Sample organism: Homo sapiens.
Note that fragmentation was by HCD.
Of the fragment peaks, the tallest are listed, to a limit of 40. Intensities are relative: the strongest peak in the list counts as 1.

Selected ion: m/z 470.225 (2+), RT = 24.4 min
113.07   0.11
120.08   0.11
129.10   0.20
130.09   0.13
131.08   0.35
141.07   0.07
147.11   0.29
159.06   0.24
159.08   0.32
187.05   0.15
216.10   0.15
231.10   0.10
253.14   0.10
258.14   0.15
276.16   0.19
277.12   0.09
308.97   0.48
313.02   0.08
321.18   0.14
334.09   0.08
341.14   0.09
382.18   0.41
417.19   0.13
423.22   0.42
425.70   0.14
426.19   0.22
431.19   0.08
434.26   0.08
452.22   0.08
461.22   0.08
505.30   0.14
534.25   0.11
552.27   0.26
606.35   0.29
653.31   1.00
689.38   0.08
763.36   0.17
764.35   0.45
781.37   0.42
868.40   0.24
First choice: ASQTEFEK
How sure: 99%
Cleavages seen: 7 of 7; From protein: Protein transport protein Sec31A (SEC31A, O94979); Location: 464-471; Protein's organism: Homo sapiens
Fragment assignments:
- 653.31: y5
- 764.35: y6-17
- 423.22: y3
- 781.37: y6
- 382.18: y6-18^2+
- 131.08: a2
- 159.08: b2
- 147.11: y1
- 552.27: y4
- 868.40: y7
- 426.19: y7-17^2+
- 129.10: y1-18
- 276.16: y2
- 763.36: y6-18
- 216.10: internal SQ
- 258.14: y2-18
- 425.70: y7-18^2+
- 130.09: y1-17
- 120.08: immonium F
- 534.25: y4-18
- 231.10: internal TE
- 277.12: internal EF
- 461.22: p-18^2+
- 141.07: b2-18